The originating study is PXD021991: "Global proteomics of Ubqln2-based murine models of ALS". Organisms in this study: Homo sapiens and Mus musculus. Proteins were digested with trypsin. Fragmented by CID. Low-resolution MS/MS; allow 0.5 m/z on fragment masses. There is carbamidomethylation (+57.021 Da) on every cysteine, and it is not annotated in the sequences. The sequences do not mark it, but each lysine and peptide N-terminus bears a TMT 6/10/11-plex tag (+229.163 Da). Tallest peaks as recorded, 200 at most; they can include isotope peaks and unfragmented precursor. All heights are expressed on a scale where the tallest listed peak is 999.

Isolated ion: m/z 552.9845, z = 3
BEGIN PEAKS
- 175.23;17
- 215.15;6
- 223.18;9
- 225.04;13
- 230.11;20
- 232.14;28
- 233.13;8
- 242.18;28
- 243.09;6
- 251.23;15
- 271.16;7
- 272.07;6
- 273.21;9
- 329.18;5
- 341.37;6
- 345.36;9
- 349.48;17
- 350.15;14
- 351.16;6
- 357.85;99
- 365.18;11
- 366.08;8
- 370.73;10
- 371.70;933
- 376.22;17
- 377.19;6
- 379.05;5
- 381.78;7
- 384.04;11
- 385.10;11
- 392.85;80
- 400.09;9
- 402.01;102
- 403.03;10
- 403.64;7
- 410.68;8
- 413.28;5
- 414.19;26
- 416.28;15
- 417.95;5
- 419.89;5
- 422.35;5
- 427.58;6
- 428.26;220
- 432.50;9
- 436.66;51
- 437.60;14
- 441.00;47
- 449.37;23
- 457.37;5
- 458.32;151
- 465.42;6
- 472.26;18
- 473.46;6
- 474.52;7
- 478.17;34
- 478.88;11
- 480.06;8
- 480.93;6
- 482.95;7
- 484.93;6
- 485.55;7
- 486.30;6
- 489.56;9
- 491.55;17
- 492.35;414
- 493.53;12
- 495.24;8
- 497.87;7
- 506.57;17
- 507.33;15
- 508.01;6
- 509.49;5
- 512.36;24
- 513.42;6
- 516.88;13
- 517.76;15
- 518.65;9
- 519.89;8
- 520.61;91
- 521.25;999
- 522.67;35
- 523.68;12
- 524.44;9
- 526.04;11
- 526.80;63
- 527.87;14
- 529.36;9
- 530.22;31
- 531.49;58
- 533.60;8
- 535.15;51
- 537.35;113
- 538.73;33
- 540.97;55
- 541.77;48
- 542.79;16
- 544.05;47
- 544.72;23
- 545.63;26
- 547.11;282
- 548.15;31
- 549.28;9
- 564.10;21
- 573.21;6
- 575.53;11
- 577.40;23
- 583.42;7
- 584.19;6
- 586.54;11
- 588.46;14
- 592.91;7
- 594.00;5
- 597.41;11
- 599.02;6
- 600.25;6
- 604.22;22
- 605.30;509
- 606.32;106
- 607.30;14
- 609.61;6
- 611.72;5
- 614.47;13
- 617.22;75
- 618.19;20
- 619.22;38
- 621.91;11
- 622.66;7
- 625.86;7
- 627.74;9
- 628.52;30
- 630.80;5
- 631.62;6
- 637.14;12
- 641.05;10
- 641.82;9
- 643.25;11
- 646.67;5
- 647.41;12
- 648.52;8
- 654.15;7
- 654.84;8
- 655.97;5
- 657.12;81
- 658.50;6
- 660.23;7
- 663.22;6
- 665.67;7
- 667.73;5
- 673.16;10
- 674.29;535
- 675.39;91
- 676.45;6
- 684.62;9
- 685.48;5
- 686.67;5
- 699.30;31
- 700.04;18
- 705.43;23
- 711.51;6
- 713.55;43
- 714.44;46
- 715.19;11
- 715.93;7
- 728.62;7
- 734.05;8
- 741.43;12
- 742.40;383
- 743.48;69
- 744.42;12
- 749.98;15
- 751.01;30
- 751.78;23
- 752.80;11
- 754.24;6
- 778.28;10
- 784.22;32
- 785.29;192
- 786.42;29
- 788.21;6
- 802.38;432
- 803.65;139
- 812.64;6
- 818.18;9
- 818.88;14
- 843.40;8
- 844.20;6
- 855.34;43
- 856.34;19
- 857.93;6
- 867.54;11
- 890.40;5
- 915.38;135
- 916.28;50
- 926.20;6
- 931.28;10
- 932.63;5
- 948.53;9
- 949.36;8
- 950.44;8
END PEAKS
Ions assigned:
y2	232.14
y5	530.22
y6	617.22
y7	674.29
y8	802.38
y9	915.38
y9^2+	458.32
y10^2+	526.80
b3	605.30
b4	742.40
b4^2+	371.70
b5^2+	428.26
b6^2+	492.35
b7^2+	521.25
b10^2+	657.12
y8-17	785.29
y8-18^2+	392.85
a3	577.40
y8^2+ or y4	402.01
precursor-18^3+	547.11
b3 iso1	606.32
y6 iso1	618.19
y7 iso1	675.39
b4 iso1	743.48
y8-17 iso1	786.42
y9 iso1	916.28
Possible peptides:
* YVLHIQGSQGIGR (0.99)
Mods: only the fixed ones | Formula: C71[13C]4H122N21[15N]O20 | Theoretical neutral mass: 1655.9310 Da | Error: +0.4 ppm | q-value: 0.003 | Source protein: Sodium-dependent proline transporter (Slc6a7, Q6PGE7) | Residues: 197-209 | Organism: Mus musculus